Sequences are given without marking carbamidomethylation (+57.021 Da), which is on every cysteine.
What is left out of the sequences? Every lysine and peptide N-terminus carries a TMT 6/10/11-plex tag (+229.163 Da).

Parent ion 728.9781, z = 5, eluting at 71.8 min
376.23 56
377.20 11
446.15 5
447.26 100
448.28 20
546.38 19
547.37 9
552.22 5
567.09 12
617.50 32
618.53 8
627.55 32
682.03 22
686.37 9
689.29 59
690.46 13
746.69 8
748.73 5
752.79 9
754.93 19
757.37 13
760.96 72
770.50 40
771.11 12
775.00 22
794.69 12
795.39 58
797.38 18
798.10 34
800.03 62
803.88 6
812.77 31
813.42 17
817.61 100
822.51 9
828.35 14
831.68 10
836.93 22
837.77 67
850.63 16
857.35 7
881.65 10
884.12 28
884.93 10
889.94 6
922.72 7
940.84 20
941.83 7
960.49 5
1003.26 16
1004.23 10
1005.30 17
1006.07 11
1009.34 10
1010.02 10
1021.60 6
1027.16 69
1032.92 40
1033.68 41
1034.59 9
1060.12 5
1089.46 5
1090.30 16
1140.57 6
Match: ERFDPTQFQDCIIQGLTETGTDLEAVAK (prob. 90%)
Modifications: only the fixed ones | Calculated mass: 3639.8496 Da | Precursor mass error: +1.2 ppm | Explained intensity: 33% | Bond coverage: 11 of 27 | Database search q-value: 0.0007 | Protein match: eIF5-mimic protein 2 (BZW1, Q7L1Q6) | Position in protein: 25-52 | Measured neutral mass: 3639.854 Da | Order not shown by the fragments: E1-Q7, F8-I12, L16-T17, E18-T19, G20-E24
Assignments:
* 376.23 = y1
* 377.20 = y1 M+1
* 447.26 = y2
* 448.28 = y2 M+1
* 546.38 = y3
* 547.37 = y3 M+1
* 552.22 = b7^2
* 567.09 = y9^2
* 617.50 = y4
* 618.53 = y4 M+1
* 682.03 = y11^2
* 817.61 = y14^2
* 857.35 = b5-NH3
* 881.65 = y15^2
* 884.12 = b12^2
* 1032.92 = b15^2

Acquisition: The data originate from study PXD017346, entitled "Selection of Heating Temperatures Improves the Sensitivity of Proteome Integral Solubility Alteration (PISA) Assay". Species sampled: Homo sapiens. The sample: material: cell line lysate. The enzyme used for digestion was trypsin. Setup: Orbitrap Fusion, CID. Low-resolution MS/MS; allow 0.5 m/z on fragment masses.